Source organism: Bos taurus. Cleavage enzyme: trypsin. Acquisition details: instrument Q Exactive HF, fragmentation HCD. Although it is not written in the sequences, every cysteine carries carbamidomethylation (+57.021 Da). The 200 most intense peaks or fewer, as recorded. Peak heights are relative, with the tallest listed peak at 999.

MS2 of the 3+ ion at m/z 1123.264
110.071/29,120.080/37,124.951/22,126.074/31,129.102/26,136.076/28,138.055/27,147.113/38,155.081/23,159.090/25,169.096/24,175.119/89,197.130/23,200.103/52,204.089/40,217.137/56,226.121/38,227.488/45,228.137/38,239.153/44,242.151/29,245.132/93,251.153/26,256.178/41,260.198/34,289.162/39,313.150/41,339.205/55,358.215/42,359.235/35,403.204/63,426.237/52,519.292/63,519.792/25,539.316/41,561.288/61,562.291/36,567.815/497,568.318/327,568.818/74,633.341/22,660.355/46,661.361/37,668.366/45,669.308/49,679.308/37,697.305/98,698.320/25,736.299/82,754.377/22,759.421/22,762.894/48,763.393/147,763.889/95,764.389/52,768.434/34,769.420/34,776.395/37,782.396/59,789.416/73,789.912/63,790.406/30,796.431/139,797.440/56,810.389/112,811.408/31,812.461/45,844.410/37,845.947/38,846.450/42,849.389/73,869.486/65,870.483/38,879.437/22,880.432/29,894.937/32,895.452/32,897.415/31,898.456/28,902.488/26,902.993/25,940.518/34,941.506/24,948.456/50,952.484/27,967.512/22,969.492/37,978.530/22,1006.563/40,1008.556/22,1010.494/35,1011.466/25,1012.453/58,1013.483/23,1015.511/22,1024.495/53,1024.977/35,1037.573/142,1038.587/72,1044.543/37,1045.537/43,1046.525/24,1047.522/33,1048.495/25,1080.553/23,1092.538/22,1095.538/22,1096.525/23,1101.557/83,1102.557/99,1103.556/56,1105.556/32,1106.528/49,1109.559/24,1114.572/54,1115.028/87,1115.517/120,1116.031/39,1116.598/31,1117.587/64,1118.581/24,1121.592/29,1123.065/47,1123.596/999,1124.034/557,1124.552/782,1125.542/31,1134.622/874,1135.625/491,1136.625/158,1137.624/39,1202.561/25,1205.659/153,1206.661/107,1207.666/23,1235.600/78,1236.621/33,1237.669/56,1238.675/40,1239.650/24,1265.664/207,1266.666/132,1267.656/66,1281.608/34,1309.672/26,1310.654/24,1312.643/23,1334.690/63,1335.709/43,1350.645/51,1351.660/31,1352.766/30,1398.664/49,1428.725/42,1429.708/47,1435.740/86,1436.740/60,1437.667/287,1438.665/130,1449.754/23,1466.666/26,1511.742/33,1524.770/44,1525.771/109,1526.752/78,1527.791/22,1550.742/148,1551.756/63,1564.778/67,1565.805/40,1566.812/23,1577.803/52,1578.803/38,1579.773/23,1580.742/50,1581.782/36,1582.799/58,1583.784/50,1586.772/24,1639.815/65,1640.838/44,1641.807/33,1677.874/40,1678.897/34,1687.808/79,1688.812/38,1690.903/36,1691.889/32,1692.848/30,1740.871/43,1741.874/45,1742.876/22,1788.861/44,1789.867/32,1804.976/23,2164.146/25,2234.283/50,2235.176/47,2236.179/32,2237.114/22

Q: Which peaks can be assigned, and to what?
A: 175.119 y1 +R; 359.235 y3 +LA; 812.461 y8; 869.486 y9 +G; 940.518 y10 +A; 1037.573 y11 +P; 519.292 y11(2+); 1205.659 y13 +AP; 1334.690 y14 +E; 1435.740 y15 +T; 1564.778 y16 +E; 1677.874 y17 +L; 256.178 b2 +VR; 796.431 b8; 1006.563 b10 +PL; 1134.622 b11 +Q; 567.815 b11(2+); 1265.664 b12 +M; 633.341 b12(2+); 1449.754 b14 +PS; 1577.803 b16 +GA; 789.416 b16(2+); 1690.903 b17 +L; 845.947 b17(2+); 902.488 b18(2+) +L; 1117.587 b22(2+); 426.237 y9-H2O(2+); 239.153 b2-NH3; 120.080 b2-NH3(2+); 1116.598 b11-H2O; 768.434 a8; 1237.669 a12; 155.081 internal PG; 169.096 internal AP; 242.151 internal LQ; 313.150 internal PSGA; 539.316 internal PSGALL; 519.792 y11(2+)+i; 568.318 b11(2+)+i; 568.818 b11(2+)+2i; 789.912 b16(2+)+i; 797.440 b8+i; 846.450 b17(2+)+i; 870.483 y9+i; 902.993 b18(2+)+i; 1135.625 b11+i; 1136.625 b11+2i; 1137.624 b11+3i; 1206.661 y13+i; 1207.666 y13+2i; 1238.675 a12+i; 1266.666 b12+i; 1436.740 y15+i; 1578.803 b16+i

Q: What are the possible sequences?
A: VRPGEGSLPLQMPSGALLETEAPPAGPAGLDLAR
ID confidence: 0.99

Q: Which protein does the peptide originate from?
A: AHNAK nucleoprotein 2 (AHNAK2, A0A3Q1MK97), residues 5229 to 5262.

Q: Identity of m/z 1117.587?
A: m/z 1117.587: b22(2+), the first 22 residues (VRPGEGSLPLQMPSGALLETEA), charge 2+.

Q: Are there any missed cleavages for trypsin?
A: No.